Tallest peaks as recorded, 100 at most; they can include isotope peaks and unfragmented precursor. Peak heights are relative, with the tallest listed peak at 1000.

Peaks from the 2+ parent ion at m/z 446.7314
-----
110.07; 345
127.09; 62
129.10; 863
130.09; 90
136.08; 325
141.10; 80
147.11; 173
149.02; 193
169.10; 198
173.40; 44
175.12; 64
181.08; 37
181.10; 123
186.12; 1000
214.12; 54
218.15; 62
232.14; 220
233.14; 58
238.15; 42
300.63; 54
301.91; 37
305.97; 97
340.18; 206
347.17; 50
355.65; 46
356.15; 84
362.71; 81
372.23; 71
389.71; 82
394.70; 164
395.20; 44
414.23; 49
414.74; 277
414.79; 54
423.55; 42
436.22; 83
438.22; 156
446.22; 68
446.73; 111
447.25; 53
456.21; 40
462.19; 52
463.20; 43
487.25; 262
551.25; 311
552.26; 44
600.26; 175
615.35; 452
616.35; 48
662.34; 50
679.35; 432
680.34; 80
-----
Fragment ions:
| m/z | ion |
|---|---|
| 147.11 | y1 |
| 218.15 | y2 |
| 436.22 | y4 |
| 551.25 | y5 |
| 679.35 | y6 |
| 340.18 | y6(2+) |
| 389.71 | y7(2+) |
| 214.12 | b2 |
| 129.10 | y1-H2O |
| 130.09 | y1-NH3 |
| 372.23 | y4-CH4SO |
| 487.25 | y5-CH4SO |
| 615.35 | y6-CH4SO |
| 186.12 | a2 |
| 414.74 | parent-CH4SO(2+) |
| 438.22 | parent-NH3(2+) |
| 446.73 | parent(2+) |
| 616.35 | y6-CH4SO 13C |
Possible identities:
- NVKDAM(ox)AK: almost certain, 99%
Mods: oxidation on M6
Molecular formula: C36H65N11O13S
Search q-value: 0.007
Organism: Homo sapiens
Measured neutral mass: 891.448 Da
Order taken from the database: A5-M6

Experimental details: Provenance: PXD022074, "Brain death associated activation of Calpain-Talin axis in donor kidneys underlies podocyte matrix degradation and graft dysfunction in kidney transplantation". Sample: Homo sapiens. Sample details: run type: fraction series; material: kidney cortex biopsy, pooled; fraction: gel slice 21. Digestion of the proteins employed trypsin. The experiment used Q Exactive HF as its mass spectrometer.